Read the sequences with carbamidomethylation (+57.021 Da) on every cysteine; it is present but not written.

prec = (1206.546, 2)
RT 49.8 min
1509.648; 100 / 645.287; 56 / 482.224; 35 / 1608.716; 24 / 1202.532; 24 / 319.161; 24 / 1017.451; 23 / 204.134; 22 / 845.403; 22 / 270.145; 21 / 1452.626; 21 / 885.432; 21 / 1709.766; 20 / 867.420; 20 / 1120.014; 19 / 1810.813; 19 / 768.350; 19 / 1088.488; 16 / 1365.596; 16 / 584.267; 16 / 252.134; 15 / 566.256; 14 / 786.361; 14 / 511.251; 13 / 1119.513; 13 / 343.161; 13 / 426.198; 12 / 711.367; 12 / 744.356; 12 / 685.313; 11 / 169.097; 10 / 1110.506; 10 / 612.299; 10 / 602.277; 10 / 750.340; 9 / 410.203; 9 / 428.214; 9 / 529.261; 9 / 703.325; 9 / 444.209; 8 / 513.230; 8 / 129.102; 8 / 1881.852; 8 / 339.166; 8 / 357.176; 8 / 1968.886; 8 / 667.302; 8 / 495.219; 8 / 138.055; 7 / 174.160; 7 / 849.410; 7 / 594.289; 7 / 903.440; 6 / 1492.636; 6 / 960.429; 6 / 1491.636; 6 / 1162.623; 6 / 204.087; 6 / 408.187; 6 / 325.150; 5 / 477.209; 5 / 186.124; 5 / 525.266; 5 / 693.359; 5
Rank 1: SSPATSATTVGSYNAGDTVYYN[Deamidated]GK
Confidence: 99%
Mods: deamidation on N22
Elemental formula: C103H154N26O41
Intensity explained: 79%
Explained peaks:
y2: 204.134
y3: 319.161
y4: 482.224
y5: 645.287
y6: 744.356
y7: 845.403
y8: 960.429
y9: 1017.451
y10: 1088.488
y11: 1202.532
y12: 1365.596
y13: 1452.626
y14: 1509.648
y15: 1608.716
y16: 1709.766
y17: 1810.813
y18: 1881.852
y19: 1968.886
y22 2+: 1119.513
b4: 343.161
b5: 444.209
b7: 602.277
b8: 703.325
b10: 903.440
y1-H2O: 129.102
y2-H2O: 186.124
y14-H2O: 1491.636
y22-H2O 2+: 1110.506
b4-H2O: 325.150
b5-H2O: 426.198
b6-H2O: 513.230
b7-H2O: 584.267
b8-H2O: 685.313
b9-H2O: 786.361
b10-H2O: 885.432
internal PA: 169.097
internal PAT-H2O: 252.134
internal PAT: 270.145
internal SPAT: 357.176
internal PATSA: 428.214
internal PATSAT: 529.261
y22 2+ isotope: 1120.014
y14-H2O isotope: 1492.636

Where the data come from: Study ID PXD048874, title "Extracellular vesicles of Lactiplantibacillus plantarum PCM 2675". Sample conditions: organism: Lactiplantibacillus plantarum; strain: PCM 2675; material: extracellular vesicles; medium: MRS agar. The digest was prepared with trypsin. For these measurements the instrument was Q Exactive HF.